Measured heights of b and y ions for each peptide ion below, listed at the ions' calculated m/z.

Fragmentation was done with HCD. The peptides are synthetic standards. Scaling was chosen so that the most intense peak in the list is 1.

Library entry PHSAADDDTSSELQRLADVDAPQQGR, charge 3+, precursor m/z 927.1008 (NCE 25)
-----
175.119	0.021 = y1
232.140	0.014 = y2
235.119	1.000 = b2
322.151	0.070 = b3
393.188	0.056 = b4
464.225	0.072 = b5
579.252	0.065 = b6
585.299	0.040 = y11^2+
585.310	0.040 = y5
656.347	0.375 = y6
663.350	0.012 = y12^2+
694.279	0.037 = b7
727.379	0.019 = y13^2+
771.374	0.031 = y7
783.921	0.043 = y14^2+
809.306	0.036 = b8
862.398	0.015 = b16^2+
870.443	0.157 = y8
897.916	0.023 = b17^2+
935.474	0.014 = y17^2+
955.430	0.116 = b18^2+
985.470	0.024 = y9
985.998	0.114 = y18^2+
1043.512	0.083 = y19^2+
1062.477	0.166 = b20^2+
1097.996	0.021 = b21^2+
1101.025	0.122 = y20^2+
1158.539	0.102 = y21^2+
1169.591	0.046 = y11
1194.057	0.130 = y22^2+
1229.576	0.182 = y23^2+
1273.092	0.607 = y24^2+
1274.581	0.095 = b24^2+
1341.621	0.028 = y25^2+
-----

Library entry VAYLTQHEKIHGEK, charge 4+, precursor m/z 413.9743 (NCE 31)
-----
147.113	0.159 = y1
171.113	0.205 = b2
195.111	0.007 = y5^3+
235.622	0.026 = y4^2+
276.155	0.031 = y2
326.510	0.012 = y8^3+
333.177	0.248 = y3
334.176	0.049 = b3
356.211	0.014 = y6^2+
369.196	0.015 = y9^3+
402.879	0.056 = y10^3+
420.732	0.020 = y7^2+
440.574	0.078 = y11^3+
440.907	0.059 = b11^3+
470.236	0.226 = y4
471.738	0.017 = b8^2+
489.262	0.473 = y8^2+
494.928	0.096 = y12^3+
518.607	0.021 = y13^3+
535.785	0.044 = b9^2+
553.291	0.088 = y9^2+
583.320	0.097 = y5
603.815	1.000 = y10^2+
660.357	0.984 = y11^2+
660.857	0.645 = b11^2+
711.415	0.107 = y6
741.889	0.134 = y12^2+
840.457	0.120 = y7
942.468	0.013 = b8
977.516	0.159 = y8
1105.575	0.017 = y9
-----

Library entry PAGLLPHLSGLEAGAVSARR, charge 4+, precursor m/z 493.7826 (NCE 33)
-----
169.097	0.126 = b2
175.119	0.130 = y1
226.119	0.072 = b3
245.148	0.008 = y4^2+
294.682	0.008 = y5^2+
330.201	0.052 = y6^2+
331.220	0.005 = y2
339.203	0.098 = b4
343.703	0.217 = b7^2+
358.712	0.009 = y7^2+
394.230	0.124 = y8^2+
400.245	0.017 = b8^2+
402.257	0.007 = y3
443.761	0.010 = b9^2+
452.287	0.159 = b5
458.752	0.035 = y9^2+
472.272	0.070 = b10^2+
475.264	0.270 = y14^3+
489.289	0.059 = y4
507.615	0.482 = y15^3+
515.294	0.036 = y10^2+
528.814	0.019 = b11^2+
543.804	0.213 = y11^2+
545.309	0.036 = y16^3+
549.340	0.151 = b6
587.320	1.000 = y12^2+
593.335	0.026 = b12^2+
602.011	0.071 = y18^3+
625.690	0.113 = y19^3+
628.854	0.008 = b13^2+
643.862	0.849 = y13^2+
657.364	0.009 = b14^2+
659.395	0.016 = y6
686.398	0.041 = b7
712.392	0.260 = y14^2+
716.416	0.024 = y7
760.918	0.975 = y15^2+
787.453	0.037 = y8
817.460	0.046 = y16^2+
916.496	0.009 = y9
-----

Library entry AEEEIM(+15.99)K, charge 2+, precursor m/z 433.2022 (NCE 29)
-----
147.113	0.675 = y1
201.087	1.000 = b2
294.148	0.654 = y2
407.232	0.226 = y3
536.275	0.192 = y4
665.317	0.855 = y5
-----

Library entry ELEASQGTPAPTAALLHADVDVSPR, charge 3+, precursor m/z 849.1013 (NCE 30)
-----
243.134	0.191 = b2
272.172	0.049 = y2
359.204	0.092 = y3
372.177	0.184 = b3
443.214	0.063 = b4
458.272	0.300 = y4
498.249	0.057 = y9^2+
530.246	0.033 = b5
554.791	0.012 = y10^2+
573.299	0.054 = y5
611.333	0.019 = y11^2+
646.852	0.014 = y12^2+
658.304	0.020 = b6
672.367	0.132 = y6
682.370	0.044 = y13^2+
715.326	0.017 = b7
781.420	0.668 = y15^2+
787.394	0.101 = y7
816.373	0.027 = b8
816.939	0.101 = y16^2+
858.432	0.248 = y8
865.465	1.000 = y17^2+
915.989	0.133 = y18^2+
944.500	0.307 = y19^2+
995.490	0.443 = y9
1008.529	0.027 = y20^2+
1052.045	0.130 = y21^2+
1087.564	0.068 = y22^2+
1108.575	0.226 = y10
1221.659	0.136 = y11
1292.696	0.096 = y12
1363.733	0.016 = y13
1464.781	0.012 = y14
1561.833	0.123 = y15
1729.923	0.034 = y17
-----

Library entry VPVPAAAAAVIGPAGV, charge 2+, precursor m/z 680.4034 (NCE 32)
-----
118.086	0.064 = y1
175.108	0.073 = y2
197.128	0.163 = b2
246.145	0.091 = y3
296.197	0.078 = b3
343.198	0.835 = y4
400.219	1.000 = y5
464.287	0.040 = b5
513.303	0.263 = y6
535.324	0.071 = b6
606.361	0.116 = b7
612.372	0.026 = y7
677.398	0.202 = b8
748.435	0.963 = b9
847.504	0.823 = b10
960.588	0.189 = b11
1017.609	0.430 = b12
-----

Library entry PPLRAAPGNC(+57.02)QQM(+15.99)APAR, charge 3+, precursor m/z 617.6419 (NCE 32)
-----
175.119	0.140 = y1
303.690	0.124 = b6^2+
343.209	0.512 = y3
414.246	0.387 = y4
437.748	0.208 = b9^2+
489.218	0.197 = y8^2+
517.764	0.241 = b10^2+
561.281	0.463 = y5
581.793	0.247 = b11^2+
606.372	0.404 = b6
623.277	0.320 = y11^2+
645.822	0.314 = b12^2+
689.340	0.603 = y6
719.340	0.114 = b13^2+
754.858	0.175 = b14^2+
760.446	0.152 = b8
803.385	0.096 = b15^2+
817.398	0.256 = y7
828.906	0.121 = y15^2+
874.489	0.300 = b9
877.433	1.000 = y16^2+
-----

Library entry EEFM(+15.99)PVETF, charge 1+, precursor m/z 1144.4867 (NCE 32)
-----
166.086	0.312 = y1
259.092	0.543 = b2
267.134	0.217 = y2
396.177	0.201 = y3
406.161	0.781 = b3
553.196	0.358 = b4
592.298	1.000 = y5
749.317	0.084 = b6
-----

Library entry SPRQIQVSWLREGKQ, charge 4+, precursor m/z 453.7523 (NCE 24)
-----
147.076	0.170 = y1
185.092	0.021 = b2
235.130	0.084 = b4^2+
275.171	0.012 = y2
291.672	0.103 = b5^2+
332.193	0.014 = y3
335.182	0.036 = y8^3+
341.193	0.020 = b3
355.701	0.335 = b6^2+
365.714	0.049 = y6^2+
368.205	0.019 = y9^3+
405.235	0.077 = b7^2+
410.891	0.016 = y10^3+
448.586	0.017 = y11^3+
448.751	0.024 = b8^2+
458.754	0.142 = y7^2+
461.235	0.016 = y4
469.252	0.286 = b4
502.270	0.744 = y8^2+
543.306	0.186 = y13^3+
551.804	1.000 = y9^2+
575.657	0.150 = y14^3+
582.336	0.290 = b5
615.833	0.257 = y10^2+
617.337	0.039 = y5
672.375	0.016 = y11^2+
710.394	0.137 = b6
730.421	0.052 = y6
809.463	0.023 = b7
916.500	0.026 = y7
1003.532	0.041 = y8
-----